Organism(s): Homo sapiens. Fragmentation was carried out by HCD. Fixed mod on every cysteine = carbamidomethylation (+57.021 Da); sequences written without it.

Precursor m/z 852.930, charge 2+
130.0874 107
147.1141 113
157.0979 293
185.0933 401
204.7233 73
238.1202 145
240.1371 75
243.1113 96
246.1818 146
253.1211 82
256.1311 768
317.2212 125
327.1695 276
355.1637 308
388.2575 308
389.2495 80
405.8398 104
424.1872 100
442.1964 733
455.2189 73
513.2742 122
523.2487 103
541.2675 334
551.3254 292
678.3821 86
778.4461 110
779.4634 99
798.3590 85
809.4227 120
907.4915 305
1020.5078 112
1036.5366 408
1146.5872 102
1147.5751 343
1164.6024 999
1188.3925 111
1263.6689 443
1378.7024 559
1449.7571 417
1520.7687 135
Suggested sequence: SPAADVQEENLYAAVK - 0.99
Modified residues: none | Elemental formula: C74H117N19O27 | Intensity explained: 86% | Source protein: Leukocyte immunoglobulin-like receptor subfamily B member 3 (LILRB3, O75022) | Position in protein: 503-518 | Protein's organism: Homo sapiens | Observed mass: 1703.845 Da | Residues the ladder does not order: N10-L11
Fragment matches: y1-NH3 at 130.0874; y1 at 147.1141; a2 at 157.0979; b2 at 185.0933; b3-H2O at 238.1202; int(PAA) at 240.1371; y2 at 246.1818; b3 at 256.1311; y3 at 317.2212; b4 at 327.1695; int(PAAD) at 355.1637; y4 at 388.2575; b5-H2O at 424.1872; b5 at 442.1964; a6 at 513.2742; b6-H2O at 523.2487; b6 at 541.2675; y5 at 551.3254; y7 at 778.4461; b8 at 798.3590; y15++ at 809.4227; y8 at 907.4915; y9 at 1036.5366; y10-H2O at 1146.5872; y10-NH3 at 1147.5751; y10 at 1164.6024; y11 at 1263.6689; y12 at 1378.7024; y14 at 1520.7687